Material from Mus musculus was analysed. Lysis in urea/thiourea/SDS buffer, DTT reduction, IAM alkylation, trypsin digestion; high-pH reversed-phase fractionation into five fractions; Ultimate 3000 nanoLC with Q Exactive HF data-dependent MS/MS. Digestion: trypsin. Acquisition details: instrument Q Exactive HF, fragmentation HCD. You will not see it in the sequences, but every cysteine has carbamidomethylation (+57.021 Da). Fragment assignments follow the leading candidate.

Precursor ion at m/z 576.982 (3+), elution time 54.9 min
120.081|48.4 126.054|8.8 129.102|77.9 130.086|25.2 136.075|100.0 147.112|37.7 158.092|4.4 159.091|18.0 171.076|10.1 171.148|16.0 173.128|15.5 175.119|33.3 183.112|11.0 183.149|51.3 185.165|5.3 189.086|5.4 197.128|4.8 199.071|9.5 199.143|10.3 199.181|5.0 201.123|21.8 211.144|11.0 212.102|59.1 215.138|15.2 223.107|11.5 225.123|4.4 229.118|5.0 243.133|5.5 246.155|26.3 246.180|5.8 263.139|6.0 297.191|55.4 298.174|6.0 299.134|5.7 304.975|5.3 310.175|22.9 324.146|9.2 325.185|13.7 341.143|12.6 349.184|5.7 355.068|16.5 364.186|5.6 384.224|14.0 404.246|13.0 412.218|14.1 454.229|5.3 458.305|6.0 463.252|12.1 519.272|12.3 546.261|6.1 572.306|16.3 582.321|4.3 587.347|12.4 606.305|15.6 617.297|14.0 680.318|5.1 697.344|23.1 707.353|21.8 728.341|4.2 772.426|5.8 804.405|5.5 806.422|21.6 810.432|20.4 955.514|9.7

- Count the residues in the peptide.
  16 residues.

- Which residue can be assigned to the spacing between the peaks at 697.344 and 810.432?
  The step is 113.088; leucine or isoleucine (L/I) has residue mass 113.084 and matches it.

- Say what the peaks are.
  147.112: y1, 246.180: y2, 404.246: y4, 519.272: y5, 606.305: y6, 707.353: y7, 806.422: y8, 229.118: b2, 697.344: b6, 810.432: b7, 129.102: y1-H2O, 130.086: y1-NH3, 680.318: b6-NH3, 201.123: a2, 341.143: int(PEN), 454.229: int(PENI)

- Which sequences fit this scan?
  DLKPENILVTSN(+0.98)GTVK
Posterior probability: 0.99

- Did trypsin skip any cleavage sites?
  Count: 0.

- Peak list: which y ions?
  y1, y2, y4, y5, y6, y7 and y8.